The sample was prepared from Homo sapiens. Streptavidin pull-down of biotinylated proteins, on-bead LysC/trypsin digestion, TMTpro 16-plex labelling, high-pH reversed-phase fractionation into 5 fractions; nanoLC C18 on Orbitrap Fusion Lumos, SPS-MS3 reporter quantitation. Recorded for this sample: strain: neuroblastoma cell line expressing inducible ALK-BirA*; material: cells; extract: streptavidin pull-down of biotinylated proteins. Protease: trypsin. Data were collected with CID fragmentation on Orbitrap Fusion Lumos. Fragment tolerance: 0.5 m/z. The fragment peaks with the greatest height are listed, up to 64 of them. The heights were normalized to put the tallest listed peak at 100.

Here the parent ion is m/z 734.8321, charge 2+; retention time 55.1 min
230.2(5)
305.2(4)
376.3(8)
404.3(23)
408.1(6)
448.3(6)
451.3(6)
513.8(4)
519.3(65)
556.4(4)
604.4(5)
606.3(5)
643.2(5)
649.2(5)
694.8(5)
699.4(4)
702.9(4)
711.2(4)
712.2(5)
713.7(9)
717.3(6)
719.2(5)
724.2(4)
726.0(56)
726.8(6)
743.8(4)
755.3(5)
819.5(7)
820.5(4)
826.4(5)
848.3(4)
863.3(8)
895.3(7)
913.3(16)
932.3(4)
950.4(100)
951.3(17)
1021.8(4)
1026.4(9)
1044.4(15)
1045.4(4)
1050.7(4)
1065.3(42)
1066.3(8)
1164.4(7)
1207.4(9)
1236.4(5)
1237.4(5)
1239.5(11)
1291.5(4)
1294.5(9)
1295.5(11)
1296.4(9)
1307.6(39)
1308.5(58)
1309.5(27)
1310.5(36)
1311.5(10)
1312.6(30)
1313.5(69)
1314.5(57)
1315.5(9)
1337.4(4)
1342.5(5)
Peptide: [TMTpro]-VDSC[Methylthio]ASMYSR (confidence 99%)
Elemental formula: C53[13C]7H98N14[15N]2O20S3
Precursor error: +1.1 ppm
Bonds covered: 9 of 9
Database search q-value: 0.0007
Protein: AP-3 complex subunit delta-1 (AP3D1, O14617)
Residues: 1100-1109
Organism: Homo sapiens
Order not fixed by the main ion series: none
Marked peaks:
950.4: y8
519.3: b2
726.0: parent-H2O++
1065.3: y9
404.3: b1
951.3: y8 iso1
913.3: b6
1044.4: b7
1294.5: b9
1207.4: b8
1026.4: b7-H2O
863.3: y7
1066.3: y9 iso1
376.3: a1
895.3: b6-H2O
408.1: y3-NH3
606.3: b3
755.3: b4
643.2: y5
826.4: b5
1045.4: b7 iso1
932.3: y8-H2O